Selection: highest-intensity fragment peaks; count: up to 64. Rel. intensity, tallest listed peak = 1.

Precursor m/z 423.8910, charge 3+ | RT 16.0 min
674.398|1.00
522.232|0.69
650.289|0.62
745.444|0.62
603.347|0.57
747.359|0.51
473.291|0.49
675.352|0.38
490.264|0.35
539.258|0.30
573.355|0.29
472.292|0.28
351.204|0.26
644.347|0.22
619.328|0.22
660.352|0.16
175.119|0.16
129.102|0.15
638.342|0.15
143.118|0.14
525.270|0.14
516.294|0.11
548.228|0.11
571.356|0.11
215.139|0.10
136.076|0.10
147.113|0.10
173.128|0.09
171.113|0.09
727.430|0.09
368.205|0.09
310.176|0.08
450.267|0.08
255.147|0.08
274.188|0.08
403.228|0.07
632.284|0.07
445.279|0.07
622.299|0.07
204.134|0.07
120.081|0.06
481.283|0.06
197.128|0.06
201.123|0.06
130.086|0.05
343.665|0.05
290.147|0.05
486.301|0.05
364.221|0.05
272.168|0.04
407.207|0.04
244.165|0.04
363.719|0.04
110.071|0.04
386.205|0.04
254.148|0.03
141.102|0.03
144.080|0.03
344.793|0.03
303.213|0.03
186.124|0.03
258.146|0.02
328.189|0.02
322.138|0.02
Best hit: RYSDQVAVFGK (prob. 99%)
Calculated monoisotopic mass: 1268.6513 Da; Precursor error: -0.1 ppm; Intensity explained: 29%; Source protein: Ubiquitin-like 1-activating enzyme E1A (PPAR00522_LOCUS17357, A0A7S0VEH5); Protein positions: 452-462; Observed mass: 1268.651 Da; Stretches of unproven order: R1-S3, V6-A7
Matched peaks: 120.081 = immonium F | 129.102 = y1-18 | 130.086 = y1-17 | 136.076 = immonium Y | 147.113 = y1 | 186.124 = y2-18 | 204.134 = y2 | 351.204 = y3 | 407.207 = b3 | 450.267 = y4 | 522.232 = b4 | 603.347 = y6-17 | 622.299 = a5 | 632.284 = b5-18 | 650.289 = b5

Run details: Sampled organism(s): Polytomella sp. SAG 198.80. Sample details: strain: SAG 198.80; material: cells; medium: HBP medium with butyrate (1 gC/L); time: exponential growth phase. Proteolytic enzyme: trypsin. The experiment used Q Exactive HF as its mass spectrometer.